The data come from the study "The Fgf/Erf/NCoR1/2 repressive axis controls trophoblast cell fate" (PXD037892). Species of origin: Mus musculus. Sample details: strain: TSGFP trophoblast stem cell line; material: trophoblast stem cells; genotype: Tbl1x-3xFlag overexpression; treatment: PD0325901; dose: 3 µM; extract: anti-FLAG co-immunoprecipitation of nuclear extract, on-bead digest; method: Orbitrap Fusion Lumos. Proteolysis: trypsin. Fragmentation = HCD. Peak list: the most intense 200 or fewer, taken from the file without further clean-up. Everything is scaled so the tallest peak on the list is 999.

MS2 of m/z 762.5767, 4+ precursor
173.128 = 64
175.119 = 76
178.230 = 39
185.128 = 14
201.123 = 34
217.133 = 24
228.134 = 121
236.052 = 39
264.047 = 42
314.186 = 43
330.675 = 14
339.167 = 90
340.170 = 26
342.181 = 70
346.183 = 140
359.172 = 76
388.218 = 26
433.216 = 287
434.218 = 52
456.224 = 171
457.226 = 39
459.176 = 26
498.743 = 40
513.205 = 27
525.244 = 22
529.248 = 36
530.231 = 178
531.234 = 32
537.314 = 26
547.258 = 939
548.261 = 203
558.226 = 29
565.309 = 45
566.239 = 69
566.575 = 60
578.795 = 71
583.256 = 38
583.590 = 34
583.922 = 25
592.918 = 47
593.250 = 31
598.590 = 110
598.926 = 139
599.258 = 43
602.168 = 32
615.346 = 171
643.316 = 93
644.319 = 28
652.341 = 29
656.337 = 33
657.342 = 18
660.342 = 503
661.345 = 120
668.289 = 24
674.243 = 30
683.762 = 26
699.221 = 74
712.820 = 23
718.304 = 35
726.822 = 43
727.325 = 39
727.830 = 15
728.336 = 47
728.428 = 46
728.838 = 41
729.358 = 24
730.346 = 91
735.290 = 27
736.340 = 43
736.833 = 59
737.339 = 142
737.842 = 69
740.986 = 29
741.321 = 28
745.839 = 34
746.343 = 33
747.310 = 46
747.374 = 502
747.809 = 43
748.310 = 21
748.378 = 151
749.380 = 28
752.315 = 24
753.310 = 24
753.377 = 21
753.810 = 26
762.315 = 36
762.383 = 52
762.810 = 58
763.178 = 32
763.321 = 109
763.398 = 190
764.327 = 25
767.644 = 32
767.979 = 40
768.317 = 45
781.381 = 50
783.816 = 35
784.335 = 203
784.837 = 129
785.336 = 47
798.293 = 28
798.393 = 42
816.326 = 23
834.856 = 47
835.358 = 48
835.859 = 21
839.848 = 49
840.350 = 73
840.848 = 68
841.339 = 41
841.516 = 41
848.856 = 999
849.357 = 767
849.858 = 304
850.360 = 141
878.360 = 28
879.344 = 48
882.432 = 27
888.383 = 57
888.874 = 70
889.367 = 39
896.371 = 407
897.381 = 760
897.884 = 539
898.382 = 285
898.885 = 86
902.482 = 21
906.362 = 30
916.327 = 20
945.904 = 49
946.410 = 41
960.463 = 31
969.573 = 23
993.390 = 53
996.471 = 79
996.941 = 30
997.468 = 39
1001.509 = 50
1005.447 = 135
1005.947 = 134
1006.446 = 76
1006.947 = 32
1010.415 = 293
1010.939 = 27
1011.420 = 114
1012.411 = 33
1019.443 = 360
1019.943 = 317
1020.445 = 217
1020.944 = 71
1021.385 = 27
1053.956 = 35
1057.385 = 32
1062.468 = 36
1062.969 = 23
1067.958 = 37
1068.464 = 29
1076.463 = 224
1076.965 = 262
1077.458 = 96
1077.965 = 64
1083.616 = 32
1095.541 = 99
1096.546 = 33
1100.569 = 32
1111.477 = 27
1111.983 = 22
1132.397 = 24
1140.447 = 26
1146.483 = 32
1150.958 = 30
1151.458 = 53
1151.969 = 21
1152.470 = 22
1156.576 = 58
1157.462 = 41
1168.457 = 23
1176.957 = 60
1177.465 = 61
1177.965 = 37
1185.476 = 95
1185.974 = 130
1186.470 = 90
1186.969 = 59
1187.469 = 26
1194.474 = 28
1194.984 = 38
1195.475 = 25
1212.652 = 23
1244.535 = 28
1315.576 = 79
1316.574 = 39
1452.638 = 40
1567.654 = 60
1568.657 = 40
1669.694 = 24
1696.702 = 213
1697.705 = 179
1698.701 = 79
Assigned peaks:
175.119	y1
346.183	y3
433.216	y4
547.258	y5
660.342	y6
330.675	y6²⁺
747.374	y7
896.371	y8
1010.415	y9
228.134	b2
565.309	b5
652.341	b6
781.381	b7
882.432	b8
996.471	b9
498.743	b9²⁺
1095.541	b10
1244.535	b11
1315.576	b12
1452.638	b13
726.822	b13²⁺
1567.654	b14
784.335	b14²⁺
1696.702	b15
848.856	b15²⁺
566.239	b15³⁺
897.381	b16²⁺
598.590	b16³⁺
945.904	b17²⁺
1019.443	b18²⁺
1076.463	b19²⁺
1150.958	b20²⁺
767.644	b20³⁺
1194.474	b21²⁺
529.248	y5-H2O
530.231	y5-NH3
643.316	y6-NH3
729.358	y7-H2O
730.346	y7-NH3
878.360	y8-H2O
879.344	y8-NH3
993.390	y9-NH3
1140.447	y10-NH3
718.304	b13-NH3²⁺
839.848	b15-H2O²⁺
840.350	b15-NH3²⁺
888.383	b16-H2O²⁺
888.874	b16-NH3²⁺
1010.939	b18-NH3²⁺
1067.958	b19-NH3²⁺
1185.476	b21-H2O²⁺
537.314	a5
173.128	internal-LS-CO
201.123	internal-LS
236.052	internal-NC[Methylthio]-CO
264.047	internal-NC[Methylthio]
342.181	internal-PPF
359.172	internal-PFN
456.224	internal-PPFN
434.218	y4 M+1
457.226	internal-PPFN M+1
531.234	y5-NH3 M+1
548.261	y5 M+1
566.575	b15³⁺ M+1
598.926	b16³⁺ M+1
599.258	b16³⁺ M+2
644.319	y6-NH3 M+1
661.345	y6 M+1
727.325	b13²⁺ M+1
727.830	b13²⁺ M+2
748.378	y7 M+1
749.380	y7 M+2
767.979	b20³⁺ M+1
768.317	b20³⁺ M+2
784.837	b14²⁺ M+1
785.336	b14²⁺ M+2
840.848	b15-NH3²⁺ M+1
849.357	b15²⁺ M+1
849.858	b15²⁺ M+2
850.360	b15²⁺ M+3
897.884	b16²⁺ M+1
898.382	b16²⁺ M+2
898.885	b16²⁺ M+3
946.410	b17²⁺ M+1
997.468	b9 M+1
1011.420	y9 M+1
1019.943	b18²⁺ M+1
1020.445	b18²⁺ M+2
1020.944	b18²⁺ M+3
1068.464	b19-NH3²⁺ M+1
1076.965	b19²⁺ M+1
1077.458	b19²⁺ M+2
1077.965	b19²⁺ M+3
1096.546	b10 M+1
1151.458	b20²⁺ M+1
1151.969	b20²⁺ M+2
1152.470	b20²⁺ M+3
1185.974	b21-H2O²⁺ M+1
1186.470	b21-H2O²⁺ M+2
1186.969	b21-H2O²⁺ M+3
1194.984	b21²⁺ M+1
1316.574	b12 M+1
1568.657	b14 M+1
1697.705	b15 M+1
1698.701	b15 M+2
Peptide matches: {"LNLSHSETNVC[Methylthio]AHDEPPFNC[Methylthio]SLNSGNR": "99%"}
PTMs: methylthio (MMTS) blocking on C11 and methylthio (MMTS) blocking on C20 | Molecular formula: C123H191N39O44S4 | Mass error: -0.4 ppm | Explained intensity: 78% | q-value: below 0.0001 | From protein: Inactive tyrosine-protein kinase PRAG1 (Prag1, Q571I4) | Position in protein: 823-849 | Residues whose order the peaks leave open: L1-N2, L3-H5, G25-N26